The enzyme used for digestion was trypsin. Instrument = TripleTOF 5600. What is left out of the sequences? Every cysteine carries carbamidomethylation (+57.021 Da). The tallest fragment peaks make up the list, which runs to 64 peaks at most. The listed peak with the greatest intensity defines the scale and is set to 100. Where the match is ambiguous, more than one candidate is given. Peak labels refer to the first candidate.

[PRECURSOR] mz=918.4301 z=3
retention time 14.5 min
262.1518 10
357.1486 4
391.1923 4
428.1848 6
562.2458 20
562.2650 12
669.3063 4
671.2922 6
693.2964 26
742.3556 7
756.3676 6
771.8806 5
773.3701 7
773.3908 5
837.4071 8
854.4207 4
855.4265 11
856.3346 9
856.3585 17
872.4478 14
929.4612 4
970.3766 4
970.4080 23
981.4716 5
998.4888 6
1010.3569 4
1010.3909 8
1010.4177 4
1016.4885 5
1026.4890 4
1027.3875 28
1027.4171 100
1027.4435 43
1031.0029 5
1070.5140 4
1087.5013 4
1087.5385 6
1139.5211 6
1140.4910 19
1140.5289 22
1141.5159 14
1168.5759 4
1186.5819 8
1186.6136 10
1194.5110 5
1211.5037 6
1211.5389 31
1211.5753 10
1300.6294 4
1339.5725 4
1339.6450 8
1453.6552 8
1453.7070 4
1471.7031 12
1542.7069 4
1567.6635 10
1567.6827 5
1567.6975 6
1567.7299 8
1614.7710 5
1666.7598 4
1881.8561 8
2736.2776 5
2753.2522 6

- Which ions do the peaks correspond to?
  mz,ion
262.1518,y2
391.1923,y3
562.2458,y10-NH3++
562.2650,y5
693.2964,y6
773.3701,b9
854.4207,b10-H2O
855.4265,b10-NH3
856.3585,y7
872.4478,b10
929.4612,b11
970.4080,y8
998.4888,b12-H2O
1010.3909,y9-NH3
1016.4885,b12
1027.4171,y9
1070.5140,b13-NH3
1087.5385,b13
1140.5289,y10
1168.5759,b14-H2O
1186.6136,b14
1194.5110,y11-NH3
1211.5389,y11
1300.6294,b16
1339.6450,b17-H2O
1453.6552,y15
1453.7070,b19-H2O
1471.7031,b19
1567.6975,y17
1666.7598,y18
1881.8561,y21

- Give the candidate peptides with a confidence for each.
  SVGGNTGSLVGSAVGGGGGAALGNYMGNESR
P(correct): 0.99